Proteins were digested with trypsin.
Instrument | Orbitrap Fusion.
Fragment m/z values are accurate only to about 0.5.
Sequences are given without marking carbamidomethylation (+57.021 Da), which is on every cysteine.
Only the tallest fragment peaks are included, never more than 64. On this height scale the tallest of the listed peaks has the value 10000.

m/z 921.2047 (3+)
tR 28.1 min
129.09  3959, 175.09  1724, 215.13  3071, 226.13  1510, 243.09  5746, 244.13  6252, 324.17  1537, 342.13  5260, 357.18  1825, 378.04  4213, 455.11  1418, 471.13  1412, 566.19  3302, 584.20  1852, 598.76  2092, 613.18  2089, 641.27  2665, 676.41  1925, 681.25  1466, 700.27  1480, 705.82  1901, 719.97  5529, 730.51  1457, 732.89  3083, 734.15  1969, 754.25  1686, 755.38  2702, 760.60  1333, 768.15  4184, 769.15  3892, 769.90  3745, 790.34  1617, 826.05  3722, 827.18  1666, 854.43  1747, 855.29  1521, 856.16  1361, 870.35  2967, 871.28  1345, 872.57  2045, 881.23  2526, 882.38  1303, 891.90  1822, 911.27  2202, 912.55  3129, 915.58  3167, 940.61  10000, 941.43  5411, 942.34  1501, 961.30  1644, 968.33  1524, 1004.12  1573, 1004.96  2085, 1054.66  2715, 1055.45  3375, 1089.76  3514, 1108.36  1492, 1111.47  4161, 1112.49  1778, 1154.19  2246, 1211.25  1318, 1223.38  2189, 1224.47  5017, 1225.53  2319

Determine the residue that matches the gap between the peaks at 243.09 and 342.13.
The separation is 99.04, consistent with valine (V) at residue mass 99.07.

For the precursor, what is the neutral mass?
That works out to 2760.592 Da: (m/z − 1.00728) × 3.

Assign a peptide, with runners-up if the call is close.
ELVIEGIKPPPQHVLGLAGLSQQLPK 99%

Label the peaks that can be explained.
y(2)	244.13
y(3)	357.18
y(6)	700.27
y(8)	870.35
y(9)	941.43
y(10)	1054.66
y(11)	1111.47
y(12)	1224.47
y(17)++	891.90
y(18)++	940.61
y(19)++	1004.96
y(21)++	1089.76
y(22)++	1154.19
b(2)	243.09
b(3)	342.13
b(4)	455.11
b(5)	584.20
b(6)	641.27
b(13)++	719.97
b(15)++	826.05
b(17)++	911.27
y(1)-H2O	129.09
b(3)-H2O	324.17
b(5)-H2O	566.19
b(14)-H2O++	760.60
a(2)	215.13
b(16)++ or a(8)	854.43
y(8) isotope	871.28
y(9) isotope	942.34
y(11) isotope	1112.49
y(12) isotope	1225.53

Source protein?
Transcription initiation factor TFIID subunit 4 (Taf4, P47825, Drosophila melanogaster), residues 371 to 396.

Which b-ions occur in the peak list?
b2, b3, b4, b5, b6, b13, b15 and b17.

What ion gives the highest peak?
The peak at m/z 940.61 comes from y(18)++, that is, the last 18 residues (PPPQHVLGLAGLSQQLPK), charge 2+.

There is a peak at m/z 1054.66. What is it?
Identity of m/z 1054.66: y(10) - the last 10 residues (LAGLSQQLPK), charge 1+.